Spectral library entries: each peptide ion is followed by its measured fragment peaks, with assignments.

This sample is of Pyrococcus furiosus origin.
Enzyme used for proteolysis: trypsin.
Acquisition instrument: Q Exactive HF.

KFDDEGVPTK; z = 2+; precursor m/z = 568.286
129.102	944	y_1-H2O
130.087	223	y_1-NH3
136.240	61	?
147.113	370	y_1
152.116	81	?
199.108	123	int(PT)
206.730	999	?
248.160	93	y_2
249.950	72	?
345.213	972	y_3
455.350	77	?
599.881	70	?
791.355	107	b_7
860.393	87	y_8
1007.474	92	y_9
Estimated probability: 99%